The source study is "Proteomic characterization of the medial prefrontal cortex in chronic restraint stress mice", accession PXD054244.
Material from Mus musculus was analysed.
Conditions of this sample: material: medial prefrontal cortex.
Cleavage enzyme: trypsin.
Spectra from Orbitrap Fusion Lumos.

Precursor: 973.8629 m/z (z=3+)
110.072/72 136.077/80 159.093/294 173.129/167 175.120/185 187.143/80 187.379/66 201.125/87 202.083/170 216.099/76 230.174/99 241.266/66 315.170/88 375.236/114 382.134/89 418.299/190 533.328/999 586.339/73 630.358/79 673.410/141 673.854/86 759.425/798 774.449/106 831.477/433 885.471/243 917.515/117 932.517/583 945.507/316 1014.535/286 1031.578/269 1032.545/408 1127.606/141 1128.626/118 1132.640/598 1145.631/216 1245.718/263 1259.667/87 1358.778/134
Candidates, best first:
#1 [+304.2071]-IDPEWSINSGGTLLTVTGTNLATVR | 99%
PTMs: a TMTpro tag on the N-terminus; Monoisotopic mass: 2918.5674 Da; Precursor mass error: -0.2 ppm; Bonds covered: 17 of 24; Residues the ladder does not order: P3-E4, S9-T12, N20-A22, T23-V24
Peak identities:
- 175.12: y_1
- 375.24: y_3
- 673.41: y_6
- 774.45: y_7
- 831.48: y_8
- 932.52: y_9
- 1031.58: y_10
- 1132.64: y_11
- 1245.72: y_12
- 1358.78: y_13
- 418.30: b_1
- 533.33: b_2
- 759.43: b_4
- 945.51: b_5
- 1032.55: b_6
- 1145.63: b_7
- 1259.67: b_8
- 1014.54: b_6-H2O
- 1127.61: b_7-H2O
- 917.52: a_5
- 173.13: int SI-CO
- 201.13: int SI
- 202.08: int NS
- 216.10: int TN
- 315.17: int SIN
- 159.09: W immonium